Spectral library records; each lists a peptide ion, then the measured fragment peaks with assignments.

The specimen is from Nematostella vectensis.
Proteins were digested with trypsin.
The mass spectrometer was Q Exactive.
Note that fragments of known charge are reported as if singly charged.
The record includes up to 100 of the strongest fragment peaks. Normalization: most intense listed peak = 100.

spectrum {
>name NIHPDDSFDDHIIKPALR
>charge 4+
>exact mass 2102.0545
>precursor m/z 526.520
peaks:
147.1124 Th, 3
164.0823 Th, 3
165.1028 Th, 2
166.0617 Th, 2
169.0970 Th, 3
171.1129 Th, 7
173.1292 Th, 2
175.1192 Th, 17 (y(1))
183.1130 Th, 7
197.1283 Th, 3
199.1072 Th, 15
199.1802 Th, 51
200.1016 Th, 3
200.1392 Th, 16 (a(2))
201.1233 Th, 9
213.0868 Th, 2
215.1392 Th, 3
223.1551 Th, 4
226.1194 Th, 3
227.1751 Th, 18
228.1349 Th, 3 (b(2))
228.6502 Th, 17 (y(4)++)
229.1180 Th, 4
233.1393 Th, 10
235.1193 Th, 2
243.1332 Th, 11
244.1297 Th, 2
251.1507 Th, 10
257.1395 Th, 3
261.1343 Th, 7
282.1445 Th, 2
288.2045 Th, 3 (y(2))
299.1711 Th, 4
331.1400 Th, 3
347.1823 Th, 9 (b(3)-H2O)
354.8858 Th, 3 (y(9)+++)
356.2151 Th, 3
359.2384 Th, 10 (y(3))
363.2028 Th, 31
365.1935 Th, 10 (b(3))
368.1189 Th, 9 (int DDH)
375.2342 Th, 3
385.1854 Th, 3
414.2700 Th, 9
426.7023 Th, 3
440.1968 Th, 3
456.2924 Th, 46 (y(4))
462.2213 Th, 3
462.7209 Th, 4
465.1709 Th, 3 (int HPDD)
472.2322 Th, 9
474.3105 Th, 9 (y(8)++)
489.2768 Th, 8
503.7331 Th, 4
511.7593 Th, 3
531.8211 Th, 6 (y(9)++)
547.2845 Th, 2
565.2756 Th, 8
584.3869 Th, 14 (y(5))
595.2294 Th, 2
596.3273 Th, 6
619.3367 Th, 3
620.3135 Th, 4
647.2600 Th, 3 (b(11)++)
675.3433 Th, 40
678.3573 Th, 7
692.2993 Th, 3 (b(6))
697.4737 Th, 30 (y(6))
709.4108 Th, 4
761.3352 Th, 2
783.3481 Th, 2
788.4264 Th, 37
791.4234 Th, 3
810.5554 Th, 9 (y(7))
823.3785 Th, 4
840.3982 Th, 6
852.4225 Th, 2
870.9492 Th, 2
880.3936 Th, 15
925.4846 Th, 58
929.3199 Th, 3
951.4322 Th, 37
951.4415 Th, 2
1035.5221 Th, 14
1053.5424 Th, 7
1066.3887 Th, 6
1124.5792 Th, 39
1177.6711 Th, 21 (y(10))
1223.6492 Th, 36
1317.6543 Th, 10
1324.7355 Th, 10 (y(11))
1334.6790 Th, 49
1338.7377 Th, 4
1352.6910 Th, 100
1411.7750 Th, 15 (y(12))
1465.7750 Th, 50
1526.7905 Th, 8 (y(13))
1641.8112 Th, 7 (y(14))
1738.8750 Th, 33 (y(15))
1998.9966 Th, 7
}
Match confidence: confident, 99%

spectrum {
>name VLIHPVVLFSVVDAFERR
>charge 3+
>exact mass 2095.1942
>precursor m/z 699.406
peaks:
157.0972 Th, 2
164.1184 Th, 1
166.0614 Th, 2
166.1139 Th, 2 (y(2)++)
169.1337 Th, 2 (int PV-CO)
175.1192 Th, 4 (y(1))
185.1649 Th, 5 (a(2))
197.1286 Th, 3 (int PV)
201.1233 Th, 1
203.1212 Th, 2
213.1596 Th, 8 (b(2))
223.1552 Th, 3 (int IH-CO)
234.1231 Th, 1
235.1205 Th, 1 (int HP)
251.1504 Th, 5 (int IH)
256.1654 Th, 6
296.1968 Th, 3 (int PVV)
305.1963 Th, 1
331.2195 Th, 2 (y(2))
364.2338 Th, 1 (int LIH)
369.2498 Th, 4
409.2806 Th, 1 (int PVVL)
435.3072 Th, 5 (a(4))
463.3024 Th, 5 (b(4))
514.3171 Th, 1
678.3671 Th, 12 (y(5))
776.3643 Th, 1 (y(6)-NH3)
793.3989 Th, 1 (y(6))
843.4520 Th, 2
890.4473 Th, 1
914.4844 Th, 5
914.7860 Th, 1
956.5348 Th, 2
1028.5785 Th, 5
1061.5355 Th, 1 (y(9)-NH3)
1208.6049 Th, 1 (y(10)-NH3)
1225.6329 Th, 2 (y(10))
1338.7163 Th, 3 (y(11))
1380.7827 Th, 1
1437.7834 Th, 5 (y(12))
1536.8516 Th, 6 (y(13))
1615.8824 Th, 4 (y(14)-H2O)
1633.9034 Th, 100 (y(14))
1752.9557 Th, 12 (y(15)-H2O)
1770.9622 Th, 30 (y(15))
1884.0461 Th, 10 (y(16))
1998.1328 Th, 1
2097.2007 Th, 9
}
Match confidence: confident, 99%

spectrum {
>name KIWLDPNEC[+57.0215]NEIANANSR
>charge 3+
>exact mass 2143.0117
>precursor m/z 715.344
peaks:
159.0920 Th, 7 (W immonium)
166.0612 Th, 10
175.1194 Th, 14 (y(1))
183.0763 Th, 4
186.0879 Th, 7 (int AN)
197.1286 Th, 9
199.0714 Th, 5
199.1073 Th, 4
199.1803 Th, 4
200.1028 Th, 11
200.1391 Th, 4
209.1392 Th, 4
212.1017 Th, 7 (int PN)
215.1391 Th, 15 (int EI-CO)
217.0815 Th, 4
220.1083 Th, 7
221.0920 Th, 4
225.1234 Th, 7 (int EI-H2O)
226.0818 Th, 6 (int NE-H2O)
226.1180 Th, 5
227.1751 Th, 7
228.1339 Th, 7
229.1179 Th, 4 (int LD)
237.1347 Th, 21
242.1501 Th, 9
243.1315 Th, 7 (int EI)
244.0924 Th, 6 (int NE)
244.1301 Th, 5
244.1655 Th, 4
247.1094 Th, 4
261.1546 Th, 12
279.1337 Th, 11
293.1125 Th, 13
300.1702 Th, 7 (int IW)
310.1385 Th, 4
312.1541 Th, 5
341.1454 Th, 8 (int PNE)
358.1650 Th, 5
374.2398 Th, 7
376.1870 Th, 6 (y(3))
402.2446 Th, 5
404.1225 Th, 4 (int NEC[+57.0215])
415.1956 Th, 5 (int WLD)
423.1892 Th, 8
428.2645 Th, 5 (b(3))
441.1970 Th, 16
447.2289 Th, 9 (y(4))
456.1707 Th, 4 (int DPNE)
458.2501 Th, 13
459.2065 Th, 6
541.3518 Th, 11 (b(4))
558.3229 Th, 8
561.2737 Th, 30 (y(5))
574.2932 Th, 8
581.2928 Th, 6
615.2837 Th, 6 (y(6)-NH3)
632.3112 Th, 100 (y(6))
645.3372 Th, 14
656.3781 Th, 28 (b(5))
658.3640 Th, 6
666.3367 Th, 7
672.3553 Th, 10
726.3248 Th, 14
744.2595 Th, 7 (int PNEC[+57.0215]NE)
744.8272 Th, 4 (y(13)++)
745.3961 Th, 46 (y(7))
758.4033 Th, 11
774.4318 Th, 5
815.3949 Th, 5
829.4565 Th, 20
839.4130 Th, 5
856.4425 Th, 75
859.2900 Th, 4
867.4677 Th, 11 (b(7))
874.4335 Th, 14 (y(8))
876.4212 Th, 6 (b(15)-NH3++)
887.5273 Th, 8
895.4600 Th, 6
899.4288 Th, 6
916.4395 Th, 4
929.5147 Th, 4
943.5149 Th, 13
956.4384 Th, 8
975.4929 Th, 4
982.4869 Th, 4
988.4785 Th, 14 (y(9))
996.5095 Th, 19 (b(8))
1055.5088 Th, 5
1072.5563 Th, 9
1129.5839 Th, 4
1156.5490 Th, 6 (b(9))
1186.6134 Th, 7
1192.6218 Th, 31
1230.6144 Th, 14
1277.5535 Th, 4 (y(11))
1329.6829 Th, 25
1393.7032 Th, 18
1399.6370 Th, 26 (b(11))
1412.7350 Th, 9
1600.7253 Th, 9
}
Match confidence: confident, 99%